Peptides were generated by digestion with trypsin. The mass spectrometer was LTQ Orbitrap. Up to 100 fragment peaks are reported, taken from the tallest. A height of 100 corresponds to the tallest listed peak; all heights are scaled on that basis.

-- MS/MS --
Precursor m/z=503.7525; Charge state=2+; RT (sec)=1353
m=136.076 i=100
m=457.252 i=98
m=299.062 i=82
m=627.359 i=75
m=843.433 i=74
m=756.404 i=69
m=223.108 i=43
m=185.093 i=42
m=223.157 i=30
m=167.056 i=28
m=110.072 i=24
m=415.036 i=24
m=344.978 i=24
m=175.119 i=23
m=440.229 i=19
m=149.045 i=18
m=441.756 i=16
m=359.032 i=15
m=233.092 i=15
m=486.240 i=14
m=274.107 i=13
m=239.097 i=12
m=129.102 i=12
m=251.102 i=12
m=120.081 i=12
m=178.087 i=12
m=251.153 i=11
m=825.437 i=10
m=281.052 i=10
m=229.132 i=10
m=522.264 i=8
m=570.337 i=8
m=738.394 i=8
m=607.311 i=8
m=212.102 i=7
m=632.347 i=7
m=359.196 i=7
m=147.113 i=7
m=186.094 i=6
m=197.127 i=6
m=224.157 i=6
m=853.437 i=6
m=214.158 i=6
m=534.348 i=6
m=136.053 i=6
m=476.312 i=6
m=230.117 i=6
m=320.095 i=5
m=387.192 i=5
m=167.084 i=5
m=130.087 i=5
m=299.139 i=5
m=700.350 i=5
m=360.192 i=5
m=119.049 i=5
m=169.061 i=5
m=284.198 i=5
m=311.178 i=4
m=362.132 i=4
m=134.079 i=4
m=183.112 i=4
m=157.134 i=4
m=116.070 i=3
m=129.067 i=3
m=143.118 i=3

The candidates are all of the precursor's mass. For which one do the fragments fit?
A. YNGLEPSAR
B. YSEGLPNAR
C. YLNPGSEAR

Answer: B

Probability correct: 99%
Fragment assignments: 136.076 -> imm Y, 457.252 -> y4, 627.359 -> y6, 843.433 -> y8, 756.404 -> y7, 223.108 -> a2, 175.119 -> y1, 440.229 -> y4-NH3, 233.092 -> b2-H2O, 251.102 -> b2, 229.132 -> y4 2+, 570.337 -> y5, 738.394 -> y7-H2O, 212.102 -> internal PN, 362.132 -> b3-H2O